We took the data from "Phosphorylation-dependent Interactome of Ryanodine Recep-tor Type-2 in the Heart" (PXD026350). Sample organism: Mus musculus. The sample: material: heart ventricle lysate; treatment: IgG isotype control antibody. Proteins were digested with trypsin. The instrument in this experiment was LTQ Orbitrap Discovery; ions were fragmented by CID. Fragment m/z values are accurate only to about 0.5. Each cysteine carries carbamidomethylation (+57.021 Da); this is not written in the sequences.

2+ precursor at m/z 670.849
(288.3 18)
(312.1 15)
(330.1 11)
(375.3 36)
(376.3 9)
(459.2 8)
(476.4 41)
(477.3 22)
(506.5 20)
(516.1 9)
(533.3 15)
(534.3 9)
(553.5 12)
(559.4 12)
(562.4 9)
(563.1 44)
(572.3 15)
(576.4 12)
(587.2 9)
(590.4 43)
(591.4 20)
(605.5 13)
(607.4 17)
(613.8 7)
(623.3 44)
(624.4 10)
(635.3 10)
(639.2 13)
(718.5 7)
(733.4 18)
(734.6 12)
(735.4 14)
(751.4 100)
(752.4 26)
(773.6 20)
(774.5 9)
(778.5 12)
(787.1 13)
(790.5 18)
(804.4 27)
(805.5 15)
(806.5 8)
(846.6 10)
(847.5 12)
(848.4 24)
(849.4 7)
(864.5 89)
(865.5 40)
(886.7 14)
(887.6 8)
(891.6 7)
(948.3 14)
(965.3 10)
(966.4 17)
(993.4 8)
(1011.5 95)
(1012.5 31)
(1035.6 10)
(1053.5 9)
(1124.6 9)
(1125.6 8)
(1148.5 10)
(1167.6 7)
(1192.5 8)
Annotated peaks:
mz,ion
288.3,y2+
312.1,b3-H2O+ or y5++
330.1,b3+
375.3,y3+
376.3,y3+ M+1
476.4,y4+
477.3,b4+
506.5,y8++
562.4,a5+
563.1,y9++
572.3,b5-H2O+
590.4,b5+
591.4,b5+ M+1
613.8,y10++
623.3,y5+
624.4,y5+ M+1
718.5,b6+
733.4,y6-H2O+
751.4,y6+
752.4,y6+ M+1
847.5,b7-H2O+ or y7-NH3+
848.4,b7-NH3+
849.4,b7-NH3+ M+1
864.5,y7+
966.4,b8+
993.4,y8-H2O+
1011.5,y8+
1012.5,y8+ M+1
1035.6,b9-H2O+
1053.5,b9+
1124.6,y9+
1148.5,b10-H2O+
Suggested sequence: N(+0.98)TLFLQM(+15.99)TSLR (prob. 0.75); or N(+0.98)TLFLQM(+15.99)TSIR (prob. 0.20)
Observed mass: 1339.683 Da